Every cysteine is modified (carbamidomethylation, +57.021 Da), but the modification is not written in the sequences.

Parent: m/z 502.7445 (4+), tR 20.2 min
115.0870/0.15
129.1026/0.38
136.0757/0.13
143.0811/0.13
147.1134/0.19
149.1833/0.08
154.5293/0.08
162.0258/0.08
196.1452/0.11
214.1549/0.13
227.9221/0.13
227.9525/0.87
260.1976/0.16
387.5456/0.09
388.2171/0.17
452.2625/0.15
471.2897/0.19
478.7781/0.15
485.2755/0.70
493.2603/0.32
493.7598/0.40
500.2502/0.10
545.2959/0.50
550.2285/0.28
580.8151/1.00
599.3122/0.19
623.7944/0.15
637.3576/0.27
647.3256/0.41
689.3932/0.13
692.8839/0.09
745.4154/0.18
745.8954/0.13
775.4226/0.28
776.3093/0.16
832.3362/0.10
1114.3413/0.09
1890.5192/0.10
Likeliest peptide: AAM[+15.9949]DNSEIAGEKKSAQWR, 90%
Modified residues: oxidation on M3
Elemental formula: C83H134N26O30S
Calculated mass: 2006.9480 Da
Mass error: +0.5 ppm
Cleavages seen: 7 of 17
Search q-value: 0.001
Source protein: MICOS complex subunit MIC60 (Immt, A0AAX6P6D9)
Location: 270-287
Species: Heterocephalus glaber
Stretches of unproven order: M3-E7, G10-E11, S14-R18
Assignments: 580.8151 y10 2+; 545.2959 y9 2+; 647.3256 y5; 775.4226 y6; 637.3576 y11 2+; 388.2171 y6 2+; 115.0870 a2; 452.2625 y7 2+; 143.0811 b2; 387.5456 y10 3+

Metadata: The study's record names Mus musculus and Heterocephalus glaber. Conditions of this sample: extract: in-gel tryptic digest. Digestion protease: trypsin. For these measurements the instrument was Orbitrap Exploris 480 and fragmentation was done by HCD.